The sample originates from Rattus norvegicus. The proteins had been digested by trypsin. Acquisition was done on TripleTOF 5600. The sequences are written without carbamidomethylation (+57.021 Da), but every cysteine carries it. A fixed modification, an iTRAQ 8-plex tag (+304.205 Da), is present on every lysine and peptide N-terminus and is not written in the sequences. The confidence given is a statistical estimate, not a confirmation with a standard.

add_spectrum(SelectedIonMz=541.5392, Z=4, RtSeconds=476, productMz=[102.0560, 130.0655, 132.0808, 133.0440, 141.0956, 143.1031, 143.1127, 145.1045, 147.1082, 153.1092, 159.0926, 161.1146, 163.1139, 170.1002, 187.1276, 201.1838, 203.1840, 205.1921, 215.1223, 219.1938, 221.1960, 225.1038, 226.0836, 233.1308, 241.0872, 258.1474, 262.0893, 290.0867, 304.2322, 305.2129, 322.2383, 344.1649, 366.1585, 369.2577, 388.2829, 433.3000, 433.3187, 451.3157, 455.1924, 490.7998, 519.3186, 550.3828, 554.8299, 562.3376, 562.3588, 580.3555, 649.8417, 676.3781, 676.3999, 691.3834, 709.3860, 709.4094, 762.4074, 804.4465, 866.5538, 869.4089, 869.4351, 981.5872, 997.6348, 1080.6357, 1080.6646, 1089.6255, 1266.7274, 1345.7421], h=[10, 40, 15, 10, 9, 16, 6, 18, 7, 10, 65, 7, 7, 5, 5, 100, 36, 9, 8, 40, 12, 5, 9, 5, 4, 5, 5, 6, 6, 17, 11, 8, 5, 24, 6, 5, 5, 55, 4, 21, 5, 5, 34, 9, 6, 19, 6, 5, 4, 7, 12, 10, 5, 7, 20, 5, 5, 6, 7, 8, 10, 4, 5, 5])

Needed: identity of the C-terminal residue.
Lysine (K).

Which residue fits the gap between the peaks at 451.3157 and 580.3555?
That is a gap of 129.0398, so it matches glutamate (E) (residue mass 129.0426).

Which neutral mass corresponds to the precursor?
Mass (neutral) 2162.128 Da, computed as (m/z − 1.00728) × 4.

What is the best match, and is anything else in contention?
{"KENQWCEEK": "near certain, 99%"}

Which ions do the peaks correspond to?
451.32 → y1
580.36 → y2
709.41 → y3
869.44 → y4
369.26 → b1++
866.55 → b2
490.80 → b3++
554.83 → b4++
691.38 → y3-H2O
102.06 → immonium E
133.04 → immonium C(cam)
159.09 → immonium W
305.21 → whole tag

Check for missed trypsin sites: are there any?
Yes, 1; the enzyme did not cut after K1.

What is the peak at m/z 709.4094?
You are looking at y3 at m/z 709.4094, which corresponds to the last 3 residues (EEK), charge 1+.